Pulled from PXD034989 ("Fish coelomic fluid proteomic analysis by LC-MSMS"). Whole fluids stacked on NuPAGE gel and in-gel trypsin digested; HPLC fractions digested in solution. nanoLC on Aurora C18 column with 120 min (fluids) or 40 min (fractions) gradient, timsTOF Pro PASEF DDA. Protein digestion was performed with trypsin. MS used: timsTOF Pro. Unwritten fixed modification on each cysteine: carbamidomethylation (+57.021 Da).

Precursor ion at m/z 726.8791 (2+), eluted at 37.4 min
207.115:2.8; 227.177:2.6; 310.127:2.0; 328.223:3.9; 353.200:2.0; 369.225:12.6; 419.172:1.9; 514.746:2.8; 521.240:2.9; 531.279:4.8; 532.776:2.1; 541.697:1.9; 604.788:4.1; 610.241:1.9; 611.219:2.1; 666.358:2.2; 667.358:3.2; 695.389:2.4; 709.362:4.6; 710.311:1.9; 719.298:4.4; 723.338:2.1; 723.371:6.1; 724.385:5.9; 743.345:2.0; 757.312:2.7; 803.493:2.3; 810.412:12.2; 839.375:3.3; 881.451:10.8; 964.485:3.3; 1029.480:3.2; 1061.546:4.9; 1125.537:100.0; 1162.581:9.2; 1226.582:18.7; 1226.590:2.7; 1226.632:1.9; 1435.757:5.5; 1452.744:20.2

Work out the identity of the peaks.
369.225 is y3, 666.358 is y6, 810.412 is y8, 881.451 is y9, 514.746 is y10++, 1125.537 is y11, 1226.582 is y12, 227.177 is b2, 328.223 is b3, 964.485 is y10-CH4SO, 1162.581 is y12-CH4SO, 604.788 is y12-H2O++, 1452.744 is parent

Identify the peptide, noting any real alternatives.
LITPM(+15.99)ASGPAEPPR - 99%

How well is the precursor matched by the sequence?
We calculate m/z 726.8794, so the error is -0.4 ppm.

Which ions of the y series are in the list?
y3, y6, y8, y9, y10, y11 and y12.

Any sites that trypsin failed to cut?
Missed sites: 0.